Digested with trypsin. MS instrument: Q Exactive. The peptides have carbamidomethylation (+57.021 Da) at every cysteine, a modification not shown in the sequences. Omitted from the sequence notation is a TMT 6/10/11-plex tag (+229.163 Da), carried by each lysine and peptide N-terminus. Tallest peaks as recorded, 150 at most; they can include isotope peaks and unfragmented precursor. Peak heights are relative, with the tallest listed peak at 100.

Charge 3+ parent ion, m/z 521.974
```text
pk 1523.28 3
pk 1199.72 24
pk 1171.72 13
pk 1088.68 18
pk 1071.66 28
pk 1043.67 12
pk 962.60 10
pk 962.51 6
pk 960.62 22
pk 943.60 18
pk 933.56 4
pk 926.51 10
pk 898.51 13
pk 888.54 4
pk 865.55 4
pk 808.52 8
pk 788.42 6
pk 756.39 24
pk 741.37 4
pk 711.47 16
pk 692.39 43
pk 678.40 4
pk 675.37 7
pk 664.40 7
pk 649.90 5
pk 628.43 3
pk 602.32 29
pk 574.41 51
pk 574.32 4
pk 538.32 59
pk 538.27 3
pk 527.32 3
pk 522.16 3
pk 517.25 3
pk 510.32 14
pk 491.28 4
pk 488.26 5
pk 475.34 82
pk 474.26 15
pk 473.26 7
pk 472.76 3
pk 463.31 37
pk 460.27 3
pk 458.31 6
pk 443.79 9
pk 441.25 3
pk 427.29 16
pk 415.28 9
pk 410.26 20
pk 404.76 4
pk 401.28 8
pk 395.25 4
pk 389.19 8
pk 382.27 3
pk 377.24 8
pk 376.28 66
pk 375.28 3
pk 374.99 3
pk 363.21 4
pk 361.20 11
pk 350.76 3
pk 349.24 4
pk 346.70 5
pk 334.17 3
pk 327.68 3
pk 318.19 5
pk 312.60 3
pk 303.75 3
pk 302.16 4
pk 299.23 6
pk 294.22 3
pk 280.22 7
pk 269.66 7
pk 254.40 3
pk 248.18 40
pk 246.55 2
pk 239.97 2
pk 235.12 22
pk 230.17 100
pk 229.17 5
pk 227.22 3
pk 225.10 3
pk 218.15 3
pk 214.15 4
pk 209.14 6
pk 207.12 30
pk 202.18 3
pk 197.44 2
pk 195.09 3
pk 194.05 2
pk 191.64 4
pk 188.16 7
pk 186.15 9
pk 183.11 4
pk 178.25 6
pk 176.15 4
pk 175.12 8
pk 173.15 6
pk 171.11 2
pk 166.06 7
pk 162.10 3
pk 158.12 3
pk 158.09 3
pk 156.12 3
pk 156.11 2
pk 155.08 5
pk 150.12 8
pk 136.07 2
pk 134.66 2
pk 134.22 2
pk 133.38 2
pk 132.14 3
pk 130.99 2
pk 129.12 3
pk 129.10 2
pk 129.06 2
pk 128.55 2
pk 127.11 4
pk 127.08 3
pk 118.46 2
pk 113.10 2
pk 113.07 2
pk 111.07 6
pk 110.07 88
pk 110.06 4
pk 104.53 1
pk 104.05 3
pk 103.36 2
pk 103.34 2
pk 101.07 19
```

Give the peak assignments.
y1 376.28; y2 475.34; y3 574.41; y4 711.47; y5 808.52; y5 2+ 404.76; y6 865.55; y7 962.60; b2 474.26; b3 602.32; b5 756.39; b2-CH4SO 410.26; b3-CH4SO 538.32; b5-CH4SO 692.39; b7-CH4SO 926.51; a1 299.23; a3 574.32; int(PGPH) 389.19; int(PGPHV) 488.26; imm(Q) 101.07; imm(H) 110.07; tag ion 230.17; imm(H) isotope 111.07

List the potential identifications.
{"PM[Oxidation]QPGPHVVK": "95%"}

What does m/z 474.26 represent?
The ion observed at m/z 474.26 is b2. It represents the first 2 residues (PM), charge 1+.